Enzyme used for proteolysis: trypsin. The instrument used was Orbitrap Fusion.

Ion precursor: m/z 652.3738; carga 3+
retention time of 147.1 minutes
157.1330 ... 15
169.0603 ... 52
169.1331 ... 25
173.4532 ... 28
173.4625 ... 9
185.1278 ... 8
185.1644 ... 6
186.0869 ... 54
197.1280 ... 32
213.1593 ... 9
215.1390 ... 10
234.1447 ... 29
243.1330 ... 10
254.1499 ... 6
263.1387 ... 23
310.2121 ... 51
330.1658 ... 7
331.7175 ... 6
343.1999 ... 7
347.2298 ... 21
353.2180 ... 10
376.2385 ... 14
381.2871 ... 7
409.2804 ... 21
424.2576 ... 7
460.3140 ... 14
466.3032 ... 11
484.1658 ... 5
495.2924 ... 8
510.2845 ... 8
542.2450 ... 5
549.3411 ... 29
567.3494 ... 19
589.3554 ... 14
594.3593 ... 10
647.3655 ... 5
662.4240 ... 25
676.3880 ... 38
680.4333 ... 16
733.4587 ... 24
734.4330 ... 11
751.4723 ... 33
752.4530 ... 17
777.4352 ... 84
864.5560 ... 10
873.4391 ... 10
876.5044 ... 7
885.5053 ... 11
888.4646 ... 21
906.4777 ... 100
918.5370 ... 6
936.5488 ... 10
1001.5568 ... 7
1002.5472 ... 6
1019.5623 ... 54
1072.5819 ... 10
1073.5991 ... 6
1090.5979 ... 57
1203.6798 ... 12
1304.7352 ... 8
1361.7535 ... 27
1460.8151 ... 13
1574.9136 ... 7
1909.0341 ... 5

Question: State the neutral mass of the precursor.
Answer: 1954.100 Da = 3 × (m/z − 1.00728).

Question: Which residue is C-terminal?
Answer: Lysine, i.e. K.

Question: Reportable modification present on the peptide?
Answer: None to report.

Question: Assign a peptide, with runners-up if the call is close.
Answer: GQPVLVGTIAIETSELLSK [0.99]

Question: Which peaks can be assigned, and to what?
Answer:
int IA-28	157.1330
b2-17	169.0603
int PV-28	169.1331
int IA	185.1278
int VL-28	185.1644
b2	186.0869
int PV	197.1280
int VL	213.1593
int TI	215.1390
y2	234.1447
int IE	243.1330
int PVL	310.2121
int SEL	330.1658
int GTIA	343.1999
y3	347.2298
int PVLV	409.2804
y4	460.3140
int PVLVG	466.3032
b5	495.2924
y9(2+)	510.2845
int PVLVGT	567.3494
y5	589.3554
b6	594.3593
y6	676.3880
y7	777.4352
y17-18(2+)	876.5044
y8-18	888.4646
y8	906.4777
b10-18	918.5370
b10	936.5488
y9-18	1001.5568
y9	1019.5623
y10-18	1072.5819
y10	1090.5979
y11	1203.6798
y12	1304.7352
y13	1361.7535
y14	1460.8151

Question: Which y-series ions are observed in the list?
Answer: y2, y3, y4, y5, y6, y7, y8, y9, y10, y11, y12, y13 and y14.

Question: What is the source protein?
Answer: Protein translocase subunit SecA (secA, A0A3E2V460, Enterocloster citroniae), residues 449 to 467 (not unique: other genes encoding it, 1).